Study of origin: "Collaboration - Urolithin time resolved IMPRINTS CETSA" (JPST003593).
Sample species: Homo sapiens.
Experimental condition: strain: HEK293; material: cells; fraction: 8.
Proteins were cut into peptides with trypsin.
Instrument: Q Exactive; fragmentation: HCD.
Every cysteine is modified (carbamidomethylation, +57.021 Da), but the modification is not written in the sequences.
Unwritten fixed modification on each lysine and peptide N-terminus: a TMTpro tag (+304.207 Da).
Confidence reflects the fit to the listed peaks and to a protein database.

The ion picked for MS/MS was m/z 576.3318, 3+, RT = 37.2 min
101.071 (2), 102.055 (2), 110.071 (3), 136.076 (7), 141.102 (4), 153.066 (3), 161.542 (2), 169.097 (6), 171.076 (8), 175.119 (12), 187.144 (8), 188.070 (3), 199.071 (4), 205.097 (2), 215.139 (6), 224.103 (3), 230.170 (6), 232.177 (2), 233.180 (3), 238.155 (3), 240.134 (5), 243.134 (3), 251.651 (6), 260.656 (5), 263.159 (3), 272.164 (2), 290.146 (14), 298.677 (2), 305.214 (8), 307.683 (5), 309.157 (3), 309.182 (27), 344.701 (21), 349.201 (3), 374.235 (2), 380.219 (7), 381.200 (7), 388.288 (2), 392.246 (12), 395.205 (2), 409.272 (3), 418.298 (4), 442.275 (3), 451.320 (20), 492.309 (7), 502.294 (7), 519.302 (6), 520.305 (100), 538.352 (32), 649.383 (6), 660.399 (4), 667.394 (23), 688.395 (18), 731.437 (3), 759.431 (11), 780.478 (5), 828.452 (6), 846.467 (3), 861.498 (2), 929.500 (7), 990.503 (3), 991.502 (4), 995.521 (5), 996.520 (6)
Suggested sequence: SQPAASTLESK
Posterior probability: 99%
Formula: C62[13C]14H129N15[15N]4O25
Precursor mass error: -1.3 ppm
Intensity explained: 59%
From protein: Proliferation marker protein Ki-67 (MKI67, P46013)
Fragment annotation: 520.31 (b(2)), 538.35 (y(2)), 667.39 (y(3)), 451.32 (y(1)), 688.40 (b(4)), 392.25 (b(1)), 759.43 (b(5)), 187.14 (internal-TL-CO), 305.21 (whole tag), 502.29 (b(2)-H2O), 492.31 (a(2)), 929.50 (b(7)-H2O), 649.38 (y(3)-H2O), 169.10 (internal-PA), 215.14 (internal-TL), 828.45 (b(6)-H2O), 780.48 (y(4)), 240.13 (internal-PAA), 660.40 (a(4)), 141.10 (internal-PA-CO), 243.13 (internal-LE), 846.47 (b(6)), 731.44 (a(5)), 102.06 (immonium E), 101.07 (immonium Q)